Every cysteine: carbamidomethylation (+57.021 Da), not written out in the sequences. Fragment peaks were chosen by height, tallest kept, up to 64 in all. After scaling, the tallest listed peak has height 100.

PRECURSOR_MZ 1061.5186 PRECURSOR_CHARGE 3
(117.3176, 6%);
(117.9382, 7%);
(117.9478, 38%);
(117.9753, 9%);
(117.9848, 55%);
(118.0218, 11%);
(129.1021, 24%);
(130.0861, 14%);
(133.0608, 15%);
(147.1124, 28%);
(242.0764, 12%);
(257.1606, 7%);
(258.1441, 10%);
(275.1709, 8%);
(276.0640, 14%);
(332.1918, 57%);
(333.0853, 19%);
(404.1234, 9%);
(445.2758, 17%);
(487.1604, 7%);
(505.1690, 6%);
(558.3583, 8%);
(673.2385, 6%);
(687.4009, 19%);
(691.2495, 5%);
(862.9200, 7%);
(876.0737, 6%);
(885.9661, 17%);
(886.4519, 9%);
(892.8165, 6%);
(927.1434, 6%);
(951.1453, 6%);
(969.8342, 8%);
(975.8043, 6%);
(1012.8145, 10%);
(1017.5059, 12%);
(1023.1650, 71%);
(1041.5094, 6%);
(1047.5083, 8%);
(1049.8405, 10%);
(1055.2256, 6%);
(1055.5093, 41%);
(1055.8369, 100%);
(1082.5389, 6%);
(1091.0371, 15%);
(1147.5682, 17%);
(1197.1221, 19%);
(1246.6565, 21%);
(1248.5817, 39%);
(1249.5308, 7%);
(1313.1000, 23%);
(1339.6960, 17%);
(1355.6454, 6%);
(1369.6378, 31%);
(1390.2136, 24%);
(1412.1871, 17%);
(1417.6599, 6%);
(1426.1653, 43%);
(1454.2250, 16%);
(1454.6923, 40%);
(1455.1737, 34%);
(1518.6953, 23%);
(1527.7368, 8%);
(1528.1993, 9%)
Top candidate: DCGATWVVLGHSERRHVFGESDELIGQK
Reliability: 0.99
Modifications: only the fixed ones
Calculated monoisotopic mass: 3181.5363 Da
Error: -0.7 ppm
Intensity explained: 63%
Bonds covered: 15 of 27
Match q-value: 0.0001
Protein: Triosephosphate isomerase (TPI1, P60174)
Protein's organism: Homo sapiens
What each peak is:
y1-H2O: 129.1021
y1-NH3: 130.0861
y1: 147.1124
y2-H2O: 257.1606
y2-NH3: 258.1441
y2: 275.1709
b2: 276.0640
y3: 332.1918
b3: 333.0853
b4: 404.1234
y4: 445.2758
b5-H2O: 487.1604
b5: 505.1690
y5: 558.3583
b6-H2O: 673.2385
y6: 687.4009
b6: 691.2495
b15++: 862.9200
y15++: 885.9661
y26+++: 969.8342
precursor-H2O+++: 1055.5093
precursor-NH3+++: 1055.8369
y19-NH3++: 1082.5389
y19++: 1091.0371
y21++: 1197.1221
y22++: 1246.6565
b22++: 1248.5817
b23++: 1313.1000
y23++: 1339.6960
b24++: 1369.6378
y24++: 1390.2136
b25-NH3++: 1417.6599
b25++: 1426.1653
y26++: 1454.2250
b26++: 1454.6923

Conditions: Biological source: Homo sapiens. Recorded for this sample: material: brain; extract: sarkosyl-insoluble fraction; method: label-free LC-MS/MS, Q Exactive Plus. The proteins had been digested by trypsin. Precursors were fragmented using HCD.